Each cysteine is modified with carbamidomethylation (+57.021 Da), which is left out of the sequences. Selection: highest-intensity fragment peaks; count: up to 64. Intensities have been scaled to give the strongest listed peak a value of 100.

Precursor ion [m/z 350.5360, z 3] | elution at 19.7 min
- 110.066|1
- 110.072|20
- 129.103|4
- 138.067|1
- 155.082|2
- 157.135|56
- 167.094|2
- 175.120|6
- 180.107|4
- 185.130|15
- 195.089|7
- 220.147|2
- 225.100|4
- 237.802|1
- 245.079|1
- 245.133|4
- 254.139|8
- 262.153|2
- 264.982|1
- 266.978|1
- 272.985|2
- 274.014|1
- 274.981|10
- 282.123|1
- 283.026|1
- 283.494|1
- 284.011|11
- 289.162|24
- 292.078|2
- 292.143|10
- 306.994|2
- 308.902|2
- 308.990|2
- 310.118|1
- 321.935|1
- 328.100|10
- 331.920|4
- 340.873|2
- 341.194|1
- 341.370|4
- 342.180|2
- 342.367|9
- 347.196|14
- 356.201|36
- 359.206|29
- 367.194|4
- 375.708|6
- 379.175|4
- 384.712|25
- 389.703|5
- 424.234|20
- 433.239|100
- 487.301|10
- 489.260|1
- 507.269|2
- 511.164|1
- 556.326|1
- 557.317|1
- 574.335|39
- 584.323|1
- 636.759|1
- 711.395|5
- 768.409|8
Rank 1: ALPGHSKPSR, 0.99
Modifications: none
Chemical formula: C45H76N16O13
Error: +8.0 ppm
Bonds covered: 8 of 9
Measured neutral mass: 1048.586 Da
Order not fixed by the main ion series: A1-L2
What each peak is: 175.120 -> y1, 262.153 -> y2, 359.206 -> y3, 180.107 -> y3(2+), 487.301 -> y4, 574.335 -> y5, 711.395 -> y6, 356.201 -> y6(2+), 768.409 -> y7, 384.712 -> y7(2+), 433.239 -> y8(2+), 289.162 -> y8(3+), 185.130 -> b2, 341.194 -> y3-H2O, 342.180 -> y3-NH3, 556.326 -> y5-H2O, 347.196 -> y6-H2O(2+), 375.708 -> y7-H2O(2+), 424.234 -> y8-H2O(2+), 157.135 -> a2, 155.082 -> int(PG), 167.094 -> int(GH-CO), 195.089 -> int(GH), 225.100 -> int(HS), 282.123 -> int(GHS), 292.143 -> int(PGH), 379.175 -> int(PGHS), 507.269 -> int(PGHSK), 110.072 -> Imm-H

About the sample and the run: In terms of species, the sample is from Homo sapiens. Spectra were acquired by HCD fragmentation.